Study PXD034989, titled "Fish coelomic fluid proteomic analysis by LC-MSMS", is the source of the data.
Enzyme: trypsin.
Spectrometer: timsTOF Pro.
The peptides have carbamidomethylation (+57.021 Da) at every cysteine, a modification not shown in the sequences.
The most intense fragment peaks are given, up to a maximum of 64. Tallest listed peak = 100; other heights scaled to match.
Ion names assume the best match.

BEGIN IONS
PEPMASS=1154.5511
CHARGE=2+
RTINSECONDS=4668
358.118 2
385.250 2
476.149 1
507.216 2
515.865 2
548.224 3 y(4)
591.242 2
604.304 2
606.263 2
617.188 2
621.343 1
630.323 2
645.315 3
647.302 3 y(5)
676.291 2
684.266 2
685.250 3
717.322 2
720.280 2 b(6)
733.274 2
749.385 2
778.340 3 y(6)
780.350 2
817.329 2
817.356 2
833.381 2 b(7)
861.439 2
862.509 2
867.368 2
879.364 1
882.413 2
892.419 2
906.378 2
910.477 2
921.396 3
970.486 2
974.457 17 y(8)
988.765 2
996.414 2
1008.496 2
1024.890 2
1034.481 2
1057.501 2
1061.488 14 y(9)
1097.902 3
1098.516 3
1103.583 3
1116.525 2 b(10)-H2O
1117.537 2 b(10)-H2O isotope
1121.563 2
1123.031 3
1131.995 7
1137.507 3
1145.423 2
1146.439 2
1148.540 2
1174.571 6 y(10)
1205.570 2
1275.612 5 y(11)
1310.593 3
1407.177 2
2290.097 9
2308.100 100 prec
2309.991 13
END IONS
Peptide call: LTM[Oxidation]ENDLSLTISPVMVEDER
Probability correct: 0.90
Also possible: -
Mods: oxidation on M3 | Molecular formula: C96H162N24O37S2 | Calculated monoisotopic mass: 2307.0974 Da | Mass error: -4.2 ppm | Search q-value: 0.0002 | Protein match: Basal cell adhesion molecule isoform X1 (bcam, A0A6P6R5Z5) | Location: 93-112 | Order not fixed by the main ion series: L1-D6, S8-L9, P13-V14, E17-R20